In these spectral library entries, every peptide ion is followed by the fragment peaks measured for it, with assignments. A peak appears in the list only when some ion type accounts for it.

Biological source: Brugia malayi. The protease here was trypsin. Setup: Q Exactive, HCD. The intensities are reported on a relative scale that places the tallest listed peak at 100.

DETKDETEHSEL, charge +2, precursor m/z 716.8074
102.055	13	imm(E)
110.071	100	imm(H)
217.081	33	a2
243.133	5	y2-H2O
245.076	21	b2
336.129	4	internal-EHS-H2O
345.176	4	internal-TKD
346.123	4	b3
354.140	5	internal-EHS
467.223	5	y4-H2O
485.234	10	y4
543.221	8	b9 2+
544.249	4	y9 2+
586.736	10	b10 2+
589.247	4	b5
594.771	7	y10 2+
642.253	4	b11-H2O 2+
651.258	11	b11 2+
707.798	12	prec-H2O 2+
948.375	4	b8
959.393	10	y8
Confidence in the match: firm

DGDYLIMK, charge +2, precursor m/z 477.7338
104.053	7	imm(M)
129.102	29	y1-H2O
130.086	43	y1-NH3
136.075	100	imm(Y)
145.060	50	a2
147.112	69	y1
173.055	42	b2
227.174	9	internal-LI
249.159	12	internal-YL-CO
251.102	12	internal-DY-CO
260.142	6	y2-H2O
277.153	14	internal-YL
278.153	79	y2
279.096	15	internal-DY
288.081	41	b3
391.236	36	y3
504.320	12	y4
667.383	35	y5
782.406	29	y6
Confidence in the match: firm

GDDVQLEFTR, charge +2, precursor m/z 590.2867
101.071	26	imm(Q)
102.055	13	imm(E)
112.087	15	imm(R-NH3)
120.081	46	imm(F)
145.060	25	a2
158.092	40	y1-NH3
173.055	63	b2
175.119	84	y1
259.139	33	y2-NH3
270.071	14	b3-H2O
276.166	65	y2
288.082	98	b3
359.155	28	a4
387.150	15	b4
423.234	47	y3
552.276	59	y4
665.360	89	y5
775.408	15	y6-H2O
776.393	24	y6-NH3
793.419	100	y6
892.492	12	y7
Confidence in the match: firm